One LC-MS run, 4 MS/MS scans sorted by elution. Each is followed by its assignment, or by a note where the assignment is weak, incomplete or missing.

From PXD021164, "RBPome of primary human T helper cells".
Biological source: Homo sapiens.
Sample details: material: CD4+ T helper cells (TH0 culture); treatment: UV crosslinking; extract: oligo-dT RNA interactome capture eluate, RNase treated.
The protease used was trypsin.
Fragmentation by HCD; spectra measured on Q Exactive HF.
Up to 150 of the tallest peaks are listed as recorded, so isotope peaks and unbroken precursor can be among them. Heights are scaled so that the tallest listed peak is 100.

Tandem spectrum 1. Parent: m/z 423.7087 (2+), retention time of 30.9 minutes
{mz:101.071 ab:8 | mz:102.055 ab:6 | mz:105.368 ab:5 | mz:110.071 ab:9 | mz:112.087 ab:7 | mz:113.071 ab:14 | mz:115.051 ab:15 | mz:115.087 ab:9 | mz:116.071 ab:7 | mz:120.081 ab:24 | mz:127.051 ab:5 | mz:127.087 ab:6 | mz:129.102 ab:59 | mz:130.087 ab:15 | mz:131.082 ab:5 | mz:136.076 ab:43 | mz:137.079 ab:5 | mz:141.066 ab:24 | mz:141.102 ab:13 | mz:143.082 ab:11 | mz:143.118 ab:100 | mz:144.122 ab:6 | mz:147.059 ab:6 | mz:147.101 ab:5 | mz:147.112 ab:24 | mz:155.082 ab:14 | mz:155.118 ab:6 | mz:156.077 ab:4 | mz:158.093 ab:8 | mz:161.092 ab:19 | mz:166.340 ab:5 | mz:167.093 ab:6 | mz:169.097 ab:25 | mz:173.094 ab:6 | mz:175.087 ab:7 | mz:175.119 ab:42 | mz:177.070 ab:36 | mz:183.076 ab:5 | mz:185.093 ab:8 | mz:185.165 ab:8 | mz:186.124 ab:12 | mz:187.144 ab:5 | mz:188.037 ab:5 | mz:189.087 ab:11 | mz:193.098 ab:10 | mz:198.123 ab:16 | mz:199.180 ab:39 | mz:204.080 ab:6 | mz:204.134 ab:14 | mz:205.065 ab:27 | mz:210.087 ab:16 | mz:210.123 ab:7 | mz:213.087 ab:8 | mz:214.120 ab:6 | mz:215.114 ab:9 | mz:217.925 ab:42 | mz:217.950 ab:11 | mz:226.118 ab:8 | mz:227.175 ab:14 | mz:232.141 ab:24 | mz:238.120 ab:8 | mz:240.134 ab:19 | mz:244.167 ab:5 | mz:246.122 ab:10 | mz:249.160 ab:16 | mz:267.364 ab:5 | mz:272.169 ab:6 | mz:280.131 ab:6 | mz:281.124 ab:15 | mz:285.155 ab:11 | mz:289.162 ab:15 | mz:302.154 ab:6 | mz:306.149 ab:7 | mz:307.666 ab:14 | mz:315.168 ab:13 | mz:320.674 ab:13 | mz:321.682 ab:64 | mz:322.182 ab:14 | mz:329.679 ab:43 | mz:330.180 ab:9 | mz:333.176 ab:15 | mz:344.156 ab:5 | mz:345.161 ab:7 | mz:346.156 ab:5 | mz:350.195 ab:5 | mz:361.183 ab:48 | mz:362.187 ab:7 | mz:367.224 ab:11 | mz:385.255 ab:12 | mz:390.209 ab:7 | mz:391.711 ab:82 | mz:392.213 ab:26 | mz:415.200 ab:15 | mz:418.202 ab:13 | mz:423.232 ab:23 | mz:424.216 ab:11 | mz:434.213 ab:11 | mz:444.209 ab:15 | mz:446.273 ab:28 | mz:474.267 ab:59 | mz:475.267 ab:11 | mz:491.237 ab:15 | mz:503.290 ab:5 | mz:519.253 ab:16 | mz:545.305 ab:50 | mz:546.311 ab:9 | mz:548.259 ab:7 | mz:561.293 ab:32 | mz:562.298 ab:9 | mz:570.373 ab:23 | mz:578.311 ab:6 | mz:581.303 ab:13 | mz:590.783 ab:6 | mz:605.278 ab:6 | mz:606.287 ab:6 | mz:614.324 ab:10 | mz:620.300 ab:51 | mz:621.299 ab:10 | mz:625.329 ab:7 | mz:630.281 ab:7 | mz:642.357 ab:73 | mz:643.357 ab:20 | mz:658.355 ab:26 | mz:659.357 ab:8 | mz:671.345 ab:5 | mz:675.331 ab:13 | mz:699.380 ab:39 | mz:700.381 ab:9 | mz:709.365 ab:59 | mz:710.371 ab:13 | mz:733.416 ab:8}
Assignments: 391.711 -> prec-CH4SO 2+, 642.357 -> y5, 321.682 -> y5 2+, 474.267 -> y3, 545.305 -> y4, 361.183 -> y2, 175.119 -> y1, 699.380 -> y6, 177.070 -> a2, 205.065 -> b2, 392.213 -> prec-CH4SO 2+ isotope, 141.066 -> b2-CH4SO, 643.357 -> y5 isotope, 415.200 -> prec-NH3 2+, 322.182 -> y5 2+ isotope, 475.267 -> y3 isotope, 700.381 -> y6 isotope, 546.311 -> y4 isotope, 158.093 -> y1-NH3, 226.118 -> int. GPA, 238.120 -> b3-CH4SO, 362.187 -> y2 isotope, 112.087 -> R-NH3 immonium, 625.329 -> y5-NH3, 344.156 -> y2-NH3, 350.195 -> y6 2+
Proposed peptide: M(ox)GPAIE(cam)R [75%]

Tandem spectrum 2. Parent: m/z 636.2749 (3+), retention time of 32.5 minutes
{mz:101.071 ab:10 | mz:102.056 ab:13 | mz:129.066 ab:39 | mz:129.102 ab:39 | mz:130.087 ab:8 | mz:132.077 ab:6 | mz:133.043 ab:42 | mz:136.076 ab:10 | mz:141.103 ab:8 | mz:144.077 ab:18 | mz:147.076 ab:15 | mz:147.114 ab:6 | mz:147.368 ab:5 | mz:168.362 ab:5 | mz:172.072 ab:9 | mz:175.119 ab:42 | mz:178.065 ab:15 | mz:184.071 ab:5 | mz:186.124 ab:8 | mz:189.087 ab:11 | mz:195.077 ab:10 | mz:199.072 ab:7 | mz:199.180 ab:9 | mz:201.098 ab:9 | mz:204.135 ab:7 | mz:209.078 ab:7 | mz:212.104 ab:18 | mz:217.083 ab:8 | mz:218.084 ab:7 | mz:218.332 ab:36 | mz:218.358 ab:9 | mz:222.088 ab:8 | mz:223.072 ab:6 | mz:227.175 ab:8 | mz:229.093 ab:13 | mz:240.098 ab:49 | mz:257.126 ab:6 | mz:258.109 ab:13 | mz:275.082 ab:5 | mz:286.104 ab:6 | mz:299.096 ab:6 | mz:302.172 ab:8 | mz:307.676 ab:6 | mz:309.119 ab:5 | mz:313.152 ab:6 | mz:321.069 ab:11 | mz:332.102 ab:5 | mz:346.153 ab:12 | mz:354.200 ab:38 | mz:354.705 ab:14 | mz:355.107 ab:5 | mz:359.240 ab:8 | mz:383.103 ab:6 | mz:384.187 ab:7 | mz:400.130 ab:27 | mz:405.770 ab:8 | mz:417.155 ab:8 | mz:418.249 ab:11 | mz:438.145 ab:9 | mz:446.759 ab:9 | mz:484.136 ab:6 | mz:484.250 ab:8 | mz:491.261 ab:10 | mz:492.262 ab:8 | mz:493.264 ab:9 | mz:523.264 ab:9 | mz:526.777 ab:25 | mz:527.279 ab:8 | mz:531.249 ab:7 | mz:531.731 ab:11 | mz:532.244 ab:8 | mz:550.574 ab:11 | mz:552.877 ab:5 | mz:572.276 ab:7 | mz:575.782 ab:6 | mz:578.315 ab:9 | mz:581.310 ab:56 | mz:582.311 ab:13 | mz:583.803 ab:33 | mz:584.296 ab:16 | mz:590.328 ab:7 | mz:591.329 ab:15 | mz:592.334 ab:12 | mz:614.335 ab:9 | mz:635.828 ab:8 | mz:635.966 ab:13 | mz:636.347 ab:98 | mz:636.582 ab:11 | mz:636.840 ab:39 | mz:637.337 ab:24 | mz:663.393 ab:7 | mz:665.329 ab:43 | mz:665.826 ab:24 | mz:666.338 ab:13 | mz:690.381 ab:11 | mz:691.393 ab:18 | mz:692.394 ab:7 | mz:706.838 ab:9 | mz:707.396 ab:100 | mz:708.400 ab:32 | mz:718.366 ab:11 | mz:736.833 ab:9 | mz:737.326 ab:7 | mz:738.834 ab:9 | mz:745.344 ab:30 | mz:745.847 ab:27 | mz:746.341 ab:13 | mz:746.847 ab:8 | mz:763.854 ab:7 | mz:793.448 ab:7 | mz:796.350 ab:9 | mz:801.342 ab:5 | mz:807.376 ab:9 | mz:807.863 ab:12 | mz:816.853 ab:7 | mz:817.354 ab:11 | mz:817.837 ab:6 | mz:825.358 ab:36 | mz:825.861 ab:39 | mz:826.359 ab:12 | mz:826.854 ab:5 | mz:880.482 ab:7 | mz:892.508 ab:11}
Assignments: 707.396 -> y6, 240.098 -> b2-H2O, 665.329 -> y11 2+, 133.043 -> C(cam) immonium, 175.119 -> y1, 825.861 -> y13 2+ isotope, 354.200 -> y6 2+, 825.358 -> y13 2+, 708.400 -> y6 isotope, 745.344 -> y12 2+, 400.130 -> b3-H2O, 745.847 -> y12 2+ isotope, 526.777 -> y9 2+, 665.826 -> y11 2+ isotope, 354.705 -> y6 2+ isotope, 258.109 -> b2, 102.056 -> a1, 826.359 -> y13 2+ 2nd isotope, 346.153 -> int. C(cam)GK, 817.354 -> y13-NH3 2+ isotope, 550.574 -> y13 3+, 892.508 -> y8, 418.249 -> y7 2+, 101.071 -> Q immonium, 136.076 -> Y immonium, 438.145 -> int. C(cam)YN, 446.759 -> y8 2+, 736.833 -> y12-NH3 2+, 527.279 -> y9 2+ isotope, 359.240 -> y3, 816.853 -> y13-NH3 2+, 484.136 -> int. C(cam)C(cam)Y, 826.854 -> y13 2+ 3rd isotope, 332.102 -> int. NC(cam)G
Proposed peptide: EQC(cam)C(cam)YNC(cam)GKPGH(cam)LAR [70%]

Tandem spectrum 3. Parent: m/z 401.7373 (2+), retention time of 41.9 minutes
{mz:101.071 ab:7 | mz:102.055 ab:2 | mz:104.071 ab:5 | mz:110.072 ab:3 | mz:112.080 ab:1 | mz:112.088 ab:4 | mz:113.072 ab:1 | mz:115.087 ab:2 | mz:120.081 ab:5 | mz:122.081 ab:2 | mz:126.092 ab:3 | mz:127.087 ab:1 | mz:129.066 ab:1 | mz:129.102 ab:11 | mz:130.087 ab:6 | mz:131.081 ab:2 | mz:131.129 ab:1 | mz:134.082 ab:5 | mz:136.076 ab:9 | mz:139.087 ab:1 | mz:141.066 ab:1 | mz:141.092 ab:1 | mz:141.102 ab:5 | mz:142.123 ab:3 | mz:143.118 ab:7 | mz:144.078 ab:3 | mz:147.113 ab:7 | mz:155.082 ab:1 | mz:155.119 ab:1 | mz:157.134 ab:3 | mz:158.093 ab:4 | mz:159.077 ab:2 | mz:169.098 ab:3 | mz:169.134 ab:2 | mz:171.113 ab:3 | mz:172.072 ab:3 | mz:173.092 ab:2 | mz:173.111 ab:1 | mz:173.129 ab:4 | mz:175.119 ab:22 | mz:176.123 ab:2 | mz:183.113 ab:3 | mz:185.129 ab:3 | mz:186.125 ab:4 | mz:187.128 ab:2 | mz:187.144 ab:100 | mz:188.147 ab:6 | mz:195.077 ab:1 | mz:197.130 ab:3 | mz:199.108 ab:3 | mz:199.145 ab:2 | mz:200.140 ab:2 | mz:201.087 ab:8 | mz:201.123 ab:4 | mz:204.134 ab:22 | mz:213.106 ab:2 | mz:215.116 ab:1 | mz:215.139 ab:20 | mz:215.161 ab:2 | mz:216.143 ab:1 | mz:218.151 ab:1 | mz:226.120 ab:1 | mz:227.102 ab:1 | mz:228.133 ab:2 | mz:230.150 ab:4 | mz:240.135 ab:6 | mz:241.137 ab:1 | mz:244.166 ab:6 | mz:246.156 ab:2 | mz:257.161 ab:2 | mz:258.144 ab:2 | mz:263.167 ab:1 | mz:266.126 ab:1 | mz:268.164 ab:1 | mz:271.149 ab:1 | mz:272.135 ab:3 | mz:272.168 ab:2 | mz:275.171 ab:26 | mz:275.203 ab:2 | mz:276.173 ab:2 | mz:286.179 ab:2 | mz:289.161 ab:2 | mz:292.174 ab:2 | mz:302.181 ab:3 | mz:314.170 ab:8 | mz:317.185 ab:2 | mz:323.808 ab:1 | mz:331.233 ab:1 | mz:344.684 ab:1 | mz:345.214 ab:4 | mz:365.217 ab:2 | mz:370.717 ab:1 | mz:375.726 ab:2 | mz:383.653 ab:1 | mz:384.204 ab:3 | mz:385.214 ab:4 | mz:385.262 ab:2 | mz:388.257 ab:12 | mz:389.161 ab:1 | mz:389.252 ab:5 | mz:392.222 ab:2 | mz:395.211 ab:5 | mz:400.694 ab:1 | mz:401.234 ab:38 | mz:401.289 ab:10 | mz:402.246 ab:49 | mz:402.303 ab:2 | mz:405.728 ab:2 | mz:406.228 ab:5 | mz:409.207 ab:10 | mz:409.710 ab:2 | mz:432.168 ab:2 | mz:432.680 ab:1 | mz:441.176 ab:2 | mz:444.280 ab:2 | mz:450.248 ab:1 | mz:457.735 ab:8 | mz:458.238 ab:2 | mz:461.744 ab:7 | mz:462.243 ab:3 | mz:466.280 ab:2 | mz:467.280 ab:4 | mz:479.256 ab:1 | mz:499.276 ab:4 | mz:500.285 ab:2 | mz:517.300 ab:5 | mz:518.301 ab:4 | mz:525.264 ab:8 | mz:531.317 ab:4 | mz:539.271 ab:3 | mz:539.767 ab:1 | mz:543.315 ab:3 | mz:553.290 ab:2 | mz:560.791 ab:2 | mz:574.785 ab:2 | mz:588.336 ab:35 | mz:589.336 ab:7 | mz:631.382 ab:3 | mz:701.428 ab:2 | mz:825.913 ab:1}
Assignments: nothing assigned
Proposed peptide: unidentified

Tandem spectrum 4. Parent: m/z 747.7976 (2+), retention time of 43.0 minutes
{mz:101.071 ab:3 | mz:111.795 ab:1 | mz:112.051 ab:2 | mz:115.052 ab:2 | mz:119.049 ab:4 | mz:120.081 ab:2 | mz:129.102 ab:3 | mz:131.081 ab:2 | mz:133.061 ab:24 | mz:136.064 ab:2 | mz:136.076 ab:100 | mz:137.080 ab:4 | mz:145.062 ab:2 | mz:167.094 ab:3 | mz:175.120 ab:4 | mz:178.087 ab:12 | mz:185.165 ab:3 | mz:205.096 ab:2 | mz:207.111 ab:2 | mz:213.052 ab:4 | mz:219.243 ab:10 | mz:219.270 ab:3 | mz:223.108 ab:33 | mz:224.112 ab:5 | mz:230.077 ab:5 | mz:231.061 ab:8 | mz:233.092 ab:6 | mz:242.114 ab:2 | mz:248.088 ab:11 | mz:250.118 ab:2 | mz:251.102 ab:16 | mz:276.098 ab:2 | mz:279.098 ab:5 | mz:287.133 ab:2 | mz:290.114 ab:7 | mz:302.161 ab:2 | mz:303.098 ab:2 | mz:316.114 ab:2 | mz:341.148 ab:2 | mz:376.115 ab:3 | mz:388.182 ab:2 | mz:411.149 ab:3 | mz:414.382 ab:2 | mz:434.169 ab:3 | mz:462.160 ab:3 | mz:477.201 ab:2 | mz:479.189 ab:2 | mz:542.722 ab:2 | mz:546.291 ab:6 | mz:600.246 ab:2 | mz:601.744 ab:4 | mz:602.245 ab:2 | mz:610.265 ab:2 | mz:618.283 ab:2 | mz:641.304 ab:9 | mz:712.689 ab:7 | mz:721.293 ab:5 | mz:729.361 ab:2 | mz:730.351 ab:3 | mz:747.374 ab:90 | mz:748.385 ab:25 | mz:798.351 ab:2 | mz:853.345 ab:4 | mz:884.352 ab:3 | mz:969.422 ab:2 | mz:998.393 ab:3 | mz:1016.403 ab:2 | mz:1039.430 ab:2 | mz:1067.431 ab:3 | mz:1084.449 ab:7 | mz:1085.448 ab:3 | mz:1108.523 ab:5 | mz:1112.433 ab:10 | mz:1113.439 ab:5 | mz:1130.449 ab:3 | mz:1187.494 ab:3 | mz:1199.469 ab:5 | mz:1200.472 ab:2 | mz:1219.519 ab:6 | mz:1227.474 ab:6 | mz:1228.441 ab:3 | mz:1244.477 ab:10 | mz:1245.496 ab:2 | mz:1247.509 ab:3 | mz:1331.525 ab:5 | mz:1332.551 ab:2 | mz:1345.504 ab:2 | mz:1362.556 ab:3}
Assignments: 136.076 -> Y immonium, 223.108 -> a2, 133.061 -> y1, 251.102 -> b2, 248.088 -> y2, 1244.477 -> y10, 1112.433 -> y8-H2O, 231.061 -> y2-NH3, 290.114 -> b3-H2O, 1084.449 -> b9, 1219.519 -> a10, 1227.474 -> y10-NH3, 233.092 -> b2-H2O, 230.077 -> y2-H2O, 1113.439 -> y8-H2O isotope, 1331.525 -> y11, 279.098 -> int. YD, 224.112 -> a2 isotope, 853.345 -> y6, 137.080 -> Y immonium isotope, 1362.556 -> b11, 1247.509 -> b10, 998.393 -> y7-H2O, 1085.448 -> b9 isotope, 1067.431 -> b9-NH3, 462.160 -> b5-NH3, 1187.494 -> y9, 1130.449 -> y8, 411.149 -> y3, 798.351 -> b7, 145.062 -> int. SG, 542.722 -> b9 2+, 1016.403 -> y7, 479.189 -> b5, 1345.504 -> b11-NH3, 477.201 -> b8-NH3 2+, 115.052 -> y1-H2O
Proposed peptide: YSGGNYRD(cam)NYDN [75%]